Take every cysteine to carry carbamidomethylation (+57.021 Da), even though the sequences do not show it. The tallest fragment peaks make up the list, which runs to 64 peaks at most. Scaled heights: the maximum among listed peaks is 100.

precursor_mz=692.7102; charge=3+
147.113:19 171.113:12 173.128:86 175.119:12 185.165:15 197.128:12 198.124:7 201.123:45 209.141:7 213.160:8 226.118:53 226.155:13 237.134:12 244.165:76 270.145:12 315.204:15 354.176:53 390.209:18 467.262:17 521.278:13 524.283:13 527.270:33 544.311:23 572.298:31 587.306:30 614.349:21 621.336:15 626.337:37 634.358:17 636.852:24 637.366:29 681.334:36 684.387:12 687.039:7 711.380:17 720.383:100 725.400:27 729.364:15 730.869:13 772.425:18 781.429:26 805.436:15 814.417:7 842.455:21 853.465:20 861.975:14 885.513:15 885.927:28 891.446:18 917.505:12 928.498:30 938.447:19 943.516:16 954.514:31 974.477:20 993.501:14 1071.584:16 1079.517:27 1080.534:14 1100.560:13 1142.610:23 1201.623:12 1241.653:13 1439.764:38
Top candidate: PQQIGIPTSSLTQVVHSAGR (secure)
Mods: none
Explained intensity: 40%
From protein: Serine/threonine-protein kinase WNK1 (WNK1, Q9H4A3)
Taxon: Homo sapiens
Observed mass: 2075.109 Da
Stretches of unproven order: P1-Q2, P7-T8, S9-L11, S17-G19
Assigned peaks:
147.113 19 ?
171.113 12 ?
173.128 86 ?
175.119 12 y(1)+
185.165 15 ?
197.128 12 ?
198.124 7 a(2)+
201.123 45 ?
209.141 7 ?
213.160 8 ?
226.118 53 b(2)+
226.155 13 ?
237.134 12 ?
244.165 76 ?
270.145 12 ?
315.204 15 ?
354.176 53 b(3)+
390.209 18 y(4)+
467.262 17 b(4)+
521.278 13 ?
524.283 13 b(5)+
527.270 33 y(5)+
544.311 23 ?
572.298 31 ?
587.306 30 internal PTSSLT
614.349 21 ?
621.336 15 y(12)++
626.337 37 y(6)+
634.358 17 ?
636.852 24 ?
637.366 29 b(6)+
681.334 36 ?
684.387 12 ?
687.039 7 precursor-NH3+++
711.380 17 y(14)-H2O++
720.383 100 y(14)++
725.400 27 y(7)+
729.364 15 ?
730.869 13 ?
772.425 18 ?
781.429 26 ?
805.436 15 y(16)++
814.417 7 ?
842.455 21 ?
853.465 20 y(8)+
861.975 14 y(17)++
885.513 15 ?
885.927 28 ?
891.446 18 ?
917.505 12 ?
928.498 30 ?
938.447 19 ?
943.516 16 ?
954.514 31 y(9)+
974.477 20 ?
993.501 14 ?
1071.584 16 ?
1079.517 27 ?
1080.534 14 ?
1100.560 13 ?
1142.610 23 ?
1201.623 12 ?
1241.653 13 y(12)+
1439.764 38 y(14)+

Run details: Biological source: Homo sapiens. Experimental condition: run type: fraction series; strain: Hep3B; material: cells; health: hepatocellular carcinoma; method: Q Exactive, data-dependent LC-MS/MS; fraction: fraction 15. How were the ions fragmented? By HCD.